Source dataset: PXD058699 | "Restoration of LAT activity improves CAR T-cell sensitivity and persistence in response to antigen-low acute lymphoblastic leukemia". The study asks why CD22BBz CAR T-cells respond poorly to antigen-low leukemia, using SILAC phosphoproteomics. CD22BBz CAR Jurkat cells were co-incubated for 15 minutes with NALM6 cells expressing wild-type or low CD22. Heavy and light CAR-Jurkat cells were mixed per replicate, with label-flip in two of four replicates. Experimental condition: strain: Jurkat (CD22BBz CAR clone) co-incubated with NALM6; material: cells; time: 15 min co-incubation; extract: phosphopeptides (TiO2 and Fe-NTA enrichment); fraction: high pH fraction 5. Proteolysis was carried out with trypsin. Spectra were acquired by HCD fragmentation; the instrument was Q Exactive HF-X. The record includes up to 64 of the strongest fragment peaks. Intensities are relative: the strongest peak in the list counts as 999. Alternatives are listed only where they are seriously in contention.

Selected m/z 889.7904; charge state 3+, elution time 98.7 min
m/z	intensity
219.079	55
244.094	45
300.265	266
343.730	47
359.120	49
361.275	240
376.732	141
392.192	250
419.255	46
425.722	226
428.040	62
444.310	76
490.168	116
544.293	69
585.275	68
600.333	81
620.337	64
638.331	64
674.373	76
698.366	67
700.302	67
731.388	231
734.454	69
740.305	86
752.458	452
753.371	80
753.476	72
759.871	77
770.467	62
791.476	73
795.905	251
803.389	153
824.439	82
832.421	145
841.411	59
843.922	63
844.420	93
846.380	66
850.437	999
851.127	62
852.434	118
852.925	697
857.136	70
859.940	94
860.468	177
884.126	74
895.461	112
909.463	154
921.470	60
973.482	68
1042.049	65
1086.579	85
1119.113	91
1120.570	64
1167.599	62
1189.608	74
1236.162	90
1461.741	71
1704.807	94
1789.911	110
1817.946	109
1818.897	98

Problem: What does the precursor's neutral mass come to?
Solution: Result 2666.349 Da; calc: (m/z − 1.00728) × 3.

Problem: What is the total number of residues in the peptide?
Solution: Residues: 23.

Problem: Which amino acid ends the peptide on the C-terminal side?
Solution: Lysine, symbol K.

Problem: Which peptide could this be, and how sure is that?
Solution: VSFGGHLR[+6.0201]PELFDENLPPNT[+79.9663]PLK[+4.0251]
Reliability: confident

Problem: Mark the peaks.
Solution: {"y7": 850.44, "b15^2": 852.93, "y7-H3PO4": 752.46, "b14^2": 795.91, "y3": 361.28, "b13^2": 731.39, "y7^2": 425.72, "b8": 860.47, "b16^2": 909.46, "y7-H2O": 832.42, "y7-H3PO4^2": 376.73, "internal PPNT[+79.9663]": 490.17, "b16": 1817.95, "b15-NH3^2": 844.42, "b10": 1086.58, "b11^2": 600.33, "y6": 753.37, "y4-H3PO4": 444.31, "p-NH3^3": 884.13, "b13": 1461.74, "p-H3PO4^3": 857.14, "b6": 585.28, "internal PPNT[+79.9663]PL": 700.30, "b7": 698.37, "y17^2": 1042.05, "y5-H2O": 638.33, "b15-H2O^2": 843.92, "y20^2": 1167.60, "internal DEN": 359.12, "internal EN": 244.09}

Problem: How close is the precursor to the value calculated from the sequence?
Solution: The error is -0.3 ppm relative to the theoretical m/z of 889.7907.

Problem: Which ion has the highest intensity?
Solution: m/z 850.437 is labelled y7, which refers to the last 7 residues (PPNTPLK), charge 1+.

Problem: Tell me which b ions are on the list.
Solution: b6, b7, b8, b10, b11, b13, b14, b15 and b16.